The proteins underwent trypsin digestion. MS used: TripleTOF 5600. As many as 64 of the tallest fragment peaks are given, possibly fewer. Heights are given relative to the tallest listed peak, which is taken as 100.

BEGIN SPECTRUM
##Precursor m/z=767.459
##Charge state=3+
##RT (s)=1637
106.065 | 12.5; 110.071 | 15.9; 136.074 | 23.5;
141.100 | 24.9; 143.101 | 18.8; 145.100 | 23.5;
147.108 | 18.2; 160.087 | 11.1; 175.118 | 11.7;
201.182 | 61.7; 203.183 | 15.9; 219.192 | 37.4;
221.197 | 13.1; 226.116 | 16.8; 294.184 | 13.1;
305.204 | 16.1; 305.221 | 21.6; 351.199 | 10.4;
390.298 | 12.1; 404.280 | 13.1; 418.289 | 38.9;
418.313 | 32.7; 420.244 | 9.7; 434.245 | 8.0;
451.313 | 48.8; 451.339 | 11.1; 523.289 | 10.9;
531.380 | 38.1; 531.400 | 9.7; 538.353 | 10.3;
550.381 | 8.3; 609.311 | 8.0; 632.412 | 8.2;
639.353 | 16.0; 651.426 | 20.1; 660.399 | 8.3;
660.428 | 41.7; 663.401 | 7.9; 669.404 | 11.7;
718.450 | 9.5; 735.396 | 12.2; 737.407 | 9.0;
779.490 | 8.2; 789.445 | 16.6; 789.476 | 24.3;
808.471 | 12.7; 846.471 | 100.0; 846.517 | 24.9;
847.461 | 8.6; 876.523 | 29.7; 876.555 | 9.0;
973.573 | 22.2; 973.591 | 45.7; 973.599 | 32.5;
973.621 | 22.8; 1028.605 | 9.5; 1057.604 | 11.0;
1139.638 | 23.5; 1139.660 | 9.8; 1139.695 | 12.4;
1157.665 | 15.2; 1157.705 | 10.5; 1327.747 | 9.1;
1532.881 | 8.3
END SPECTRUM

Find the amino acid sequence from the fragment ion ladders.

Precursor m/z = 767.459, charge = 3+, neutral mass = 2299.355 Da.

The y series is read from the C-terminus and starts from water plus a proton (19.018):
y1 451.313: +432.295 = K(+304.21)
y2 550.381: +99.068 = V
y3 651.426: +101.045 = T
y4 779.490: +128.064 = Q
y5 876.555: +97.065 = P
y6 973.599: +97.044 = P
Gap between the last y ion and the whole peptide (MH+): 1326.76 = an unresolved gap

Reading from the N-terminal end, the b series starts at a proton (1.007):
b1 418.289: +417.282 = L/I with the terminal +304.21
b2 531.380: +113.091 = L/I
b3 660.428: +129.048 = E
b4 789.476: +129.048 = E
b 1157.665: +368.189 = an unresolved gap

Between the cleavages of b 1157.665 and y 973.599, by the precursor mass: 170.11 = possibly A + V, or G + L/I (order not shown)

Sequence with mass gaps: (itraq8)-LLEE[gap 368.189][gap 170.11]PPQTVK(itraq8). Read L as L or I.

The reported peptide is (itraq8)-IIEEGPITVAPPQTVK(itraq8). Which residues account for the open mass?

- GPIT: calculated 368.206, observed 368.189
- VA: calculated 170.106, observed 170.11
The whole peptide comes to 2299.361 Da, against 2299.355 measured.

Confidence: firm, 99%
Peak assignments: 390.298 is a1 | 418.289 is b1 | 451.313 is y1 | 523.289 is PPQTV internal | 531.380 is b2 | 550.381 is y2 | 651.426 is y3 | 660.428 is b3 | 779.490 is y4 | 789.476 is b4 | 846.471 is b5 | 876.555 is y5 | 973.599 is y6 | 1139.660 is b8-H2O | 1157.665 is b8